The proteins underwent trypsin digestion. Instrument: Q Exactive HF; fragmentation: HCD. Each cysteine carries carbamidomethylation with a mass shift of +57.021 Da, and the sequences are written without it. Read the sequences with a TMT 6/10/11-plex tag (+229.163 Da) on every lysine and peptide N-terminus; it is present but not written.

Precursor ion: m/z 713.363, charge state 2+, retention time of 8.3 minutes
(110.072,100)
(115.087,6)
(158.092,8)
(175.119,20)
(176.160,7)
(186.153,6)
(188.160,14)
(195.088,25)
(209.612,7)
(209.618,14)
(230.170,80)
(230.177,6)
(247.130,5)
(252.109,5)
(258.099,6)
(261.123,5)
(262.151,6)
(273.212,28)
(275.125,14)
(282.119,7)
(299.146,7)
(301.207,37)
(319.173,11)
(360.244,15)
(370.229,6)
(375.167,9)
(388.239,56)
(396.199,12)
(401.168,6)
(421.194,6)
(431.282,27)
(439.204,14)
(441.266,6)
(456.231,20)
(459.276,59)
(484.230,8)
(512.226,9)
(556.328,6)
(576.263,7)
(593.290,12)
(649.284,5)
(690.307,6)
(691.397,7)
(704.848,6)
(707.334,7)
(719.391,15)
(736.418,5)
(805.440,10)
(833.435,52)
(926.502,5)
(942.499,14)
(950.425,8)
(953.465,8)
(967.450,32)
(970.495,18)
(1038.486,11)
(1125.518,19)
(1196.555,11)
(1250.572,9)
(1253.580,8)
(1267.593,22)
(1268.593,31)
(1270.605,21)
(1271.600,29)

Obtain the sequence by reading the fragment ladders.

For precursor m/z 713.363 and charge 2+: neutral mass 1424.711 Da.

Beginning at water plus a proton (19.018), read the y ions from the C-terminus:
y1 175.119: +156.101 = R
y2 262.151: +87.032 = S
y3 319.173: +57.022 = G
y4 456.231: +137.058 = H
y5 593.290: +137.059 = H
y6 707.334: +114.044 = N
y8 967.450: +260.116 = a gap (could be L/I + M(+15.99), or P + Y, in either order)
y9 1038.486: +71.036 = A
y10 1125.518: +87.032 = S
Final y -> MH+: 300.20 = A with the terminal +229.16

From the N-terminus, the b series, with one proton (1.007) as its origin:
b1 301.207: +300.200 = A with the terminal +229.16
b2 388.239: +87.032 = S
b3 459.276: +71.037 = A
b4 556.328: +97.052 = P
b5 719.391: +163.063 = Y
b6 833.435: +114.044 = N
b7 970.495: +137.060 = H

So the match is ASAPYNHHGSR, and its mass works out to 1424.711 Da.

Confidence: firm, 99%
Annotated peaks:
| m/z | ion |
|---|---|
| 110.072 | H immonium |
| 230.170 | cleaved tag |
| 459.276 | b3 |
| 388.239 | b2 |
| 833.435 | b6 |
| 301.207 | b1 |
| 967.450 | y8 |
| 273.212 | a1 |
| 431.282 | a3 |
| 195.088 | int(HG) |
| 456.231 | y4 |
| 175.119 | y1 |
| 1125.518 | y10 |
| 970.495 | b7 |
| 719.391 | b5 |
| 360.244 | a2 |
| 439.204 | y4-NH3 |
| 942.499 | a7 |
| 275.125 | int(HH) |
| 593.290 | y5 |
| 319.173 | y3 |
| 1038.486 | y9 |
| 805.440 | a6 |
| 375.167 | int(PYN) |
| 512.226 | int(PYNH) |
| 950.425 | y8-NH3 |
| 484.230 | y8(2+) |
| 953.465 | b7-NH3 |
| 158.092 | y1-NH3 |
| 282.119 | int(HGS) |
| 691.397 | a5 |
| 576.263 | y5-NH3 |
| 707.334 | y6 |
| 690.307 | y6-NH3 |
| 441.266 | b3-H2O |
| 704.848 | p-NH3(2+) |
| 370.229 | b2-H2O |
| 262.151 | y2 |
| 556.328 | b4 |
| 247.130 | int(HH-CO) |
| 252.109 | int(NH) |
| 649.284 | int(PYNHH) |
| 261.123 | int(PY) |